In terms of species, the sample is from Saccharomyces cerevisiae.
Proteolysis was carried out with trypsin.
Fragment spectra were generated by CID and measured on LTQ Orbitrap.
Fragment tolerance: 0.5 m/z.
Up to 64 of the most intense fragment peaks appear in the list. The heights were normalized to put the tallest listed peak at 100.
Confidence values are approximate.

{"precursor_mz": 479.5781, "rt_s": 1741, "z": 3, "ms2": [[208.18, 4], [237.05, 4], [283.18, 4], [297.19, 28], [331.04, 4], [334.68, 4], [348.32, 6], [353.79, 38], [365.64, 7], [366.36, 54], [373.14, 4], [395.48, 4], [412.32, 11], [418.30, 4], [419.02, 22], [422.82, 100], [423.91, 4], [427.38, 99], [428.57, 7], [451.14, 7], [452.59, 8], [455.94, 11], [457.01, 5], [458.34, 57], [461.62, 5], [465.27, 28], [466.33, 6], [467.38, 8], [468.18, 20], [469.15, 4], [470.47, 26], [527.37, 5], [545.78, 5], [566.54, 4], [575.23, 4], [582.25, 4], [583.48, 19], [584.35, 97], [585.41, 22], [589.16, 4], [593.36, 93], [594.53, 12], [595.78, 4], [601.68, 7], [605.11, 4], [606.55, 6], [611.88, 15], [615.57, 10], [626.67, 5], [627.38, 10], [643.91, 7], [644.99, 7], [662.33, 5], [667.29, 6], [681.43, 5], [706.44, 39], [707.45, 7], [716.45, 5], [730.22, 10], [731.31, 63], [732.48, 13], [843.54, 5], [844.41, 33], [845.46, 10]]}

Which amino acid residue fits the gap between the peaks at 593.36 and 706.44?
Subtraction gives 113.08, which matches the residue mass of leucine or isoleucine (L/I) (113.08).

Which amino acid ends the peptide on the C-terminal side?
The residue is lysine (K).

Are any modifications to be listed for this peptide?
Yes. Modification list: oxidation on M7 and a SILAC label on K13.

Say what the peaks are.
y2 = 208.18, b5++ = 297.19, b6++ = 353.79, y7++ = 366.36, y4 = 412.32, y8++ = 422.82, b7++ = 427.38, b8++ = 455.94, b4 = 465.27, b4 M+1 = 466.33, y5 = 527.37, y6 = 584.35, y6 M+1 = 585.41, b5 = 593.36, b5 M+1 = 594.53, b11++ = 615.57, b12++ = 643.91, b6 = 706.44, b6 M+1 = 707.45, y7 = 731.31, y7 M+1 = 732.48, y8 = 844.41, y8 M+1 = 845.46

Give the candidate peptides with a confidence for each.
HVEVQLM(ox)GDGFGK(+4) 99%